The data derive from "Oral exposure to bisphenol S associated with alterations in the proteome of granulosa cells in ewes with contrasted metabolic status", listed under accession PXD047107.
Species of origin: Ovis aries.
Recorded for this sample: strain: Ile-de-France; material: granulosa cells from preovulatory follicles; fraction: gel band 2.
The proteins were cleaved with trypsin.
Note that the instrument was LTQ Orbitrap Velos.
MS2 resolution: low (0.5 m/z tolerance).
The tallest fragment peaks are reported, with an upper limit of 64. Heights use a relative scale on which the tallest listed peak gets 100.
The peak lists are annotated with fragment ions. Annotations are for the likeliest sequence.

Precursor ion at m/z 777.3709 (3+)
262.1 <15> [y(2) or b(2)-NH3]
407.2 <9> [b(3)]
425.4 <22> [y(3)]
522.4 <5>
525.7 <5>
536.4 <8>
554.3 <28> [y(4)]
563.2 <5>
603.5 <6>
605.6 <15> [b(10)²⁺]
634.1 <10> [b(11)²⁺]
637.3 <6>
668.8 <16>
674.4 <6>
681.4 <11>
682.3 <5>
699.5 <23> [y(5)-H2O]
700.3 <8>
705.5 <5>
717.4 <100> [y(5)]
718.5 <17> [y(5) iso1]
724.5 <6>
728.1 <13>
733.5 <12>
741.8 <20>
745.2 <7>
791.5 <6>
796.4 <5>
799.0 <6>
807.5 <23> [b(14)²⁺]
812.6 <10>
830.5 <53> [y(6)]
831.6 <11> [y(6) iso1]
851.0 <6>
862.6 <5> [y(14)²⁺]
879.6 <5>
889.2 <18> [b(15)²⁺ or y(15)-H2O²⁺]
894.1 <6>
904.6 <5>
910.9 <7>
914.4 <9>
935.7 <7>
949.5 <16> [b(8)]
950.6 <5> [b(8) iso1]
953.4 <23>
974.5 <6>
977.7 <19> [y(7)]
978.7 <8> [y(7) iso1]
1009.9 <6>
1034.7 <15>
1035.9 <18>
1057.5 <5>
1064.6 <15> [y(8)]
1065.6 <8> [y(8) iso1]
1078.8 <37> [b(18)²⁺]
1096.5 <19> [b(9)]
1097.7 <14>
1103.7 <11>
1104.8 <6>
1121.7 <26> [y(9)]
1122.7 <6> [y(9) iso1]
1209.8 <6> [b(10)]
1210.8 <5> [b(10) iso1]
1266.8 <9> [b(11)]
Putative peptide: N[Deamidated]YQEAKDVFLGSFLYEYSR (85%); else NYQ[Deamidated]EAKDVFLGSFLYEYSR (10%)
Too few site-determining ions to place the modification firmly.
PTMs: deamidation on N1
Explained intensity: 62%
Bonds covered: 12 of 18
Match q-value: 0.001
Observed mass: 2329.091 Da